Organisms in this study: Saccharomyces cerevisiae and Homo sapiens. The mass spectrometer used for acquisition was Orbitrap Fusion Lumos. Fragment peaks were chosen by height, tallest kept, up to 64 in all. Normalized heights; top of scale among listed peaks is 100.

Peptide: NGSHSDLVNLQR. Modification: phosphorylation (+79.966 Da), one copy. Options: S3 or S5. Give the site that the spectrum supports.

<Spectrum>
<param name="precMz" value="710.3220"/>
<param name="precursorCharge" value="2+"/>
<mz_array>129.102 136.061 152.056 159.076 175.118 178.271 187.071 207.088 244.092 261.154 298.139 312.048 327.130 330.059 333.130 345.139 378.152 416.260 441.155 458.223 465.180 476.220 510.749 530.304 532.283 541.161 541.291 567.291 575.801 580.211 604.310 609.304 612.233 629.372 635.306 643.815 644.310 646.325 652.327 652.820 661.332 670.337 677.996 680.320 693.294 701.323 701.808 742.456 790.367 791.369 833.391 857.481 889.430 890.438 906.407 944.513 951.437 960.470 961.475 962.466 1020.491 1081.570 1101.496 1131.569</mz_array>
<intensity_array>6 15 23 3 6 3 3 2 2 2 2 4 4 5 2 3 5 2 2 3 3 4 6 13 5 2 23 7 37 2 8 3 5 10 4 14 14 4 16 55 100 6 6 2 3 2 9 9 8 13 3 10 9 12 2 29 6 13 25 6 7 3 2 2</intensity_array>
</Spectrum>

The observation of y_9++ at 541.291, y_8+ at 944.513 and y_9+ at 1081.570 is consistent with S3 and inconsistent with S5. Site: S3. Peptide: NGS[Phospho]HSDLVNLQR.

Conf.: 0.99
Explained peaks:
| m/z | ion |
|---|---|
| 175.118 | y_1+ |
| 378.152 | b_4-H3PO4+ |
| 416.260 | y_3+ |
| 465.180 | b_5-H3PO4+ |
| 530.304 | y_4+ |
| 532.283 | y_9-H2O++ |
| 541.291 | y_9++ |
| 575.801 | y_10-H3PO4++ |
| 580.211 | b_6-H3PO4+ |
| 604.310 | y_11-H3PO4++ |
| 629.372 | y_5+ |
| 661.332 | parent-H3PO4++ |
| 693.294 | b_7-H3PO4+ |
| 701.808 | parent-NH3++ |
| 742.456 | y_6+ |
| 857.481 | y_7+ |
| 906.407 | b_9-H3PO4+ |
| 944.513 | y_8+ |
| 1081.570 | y_9+ |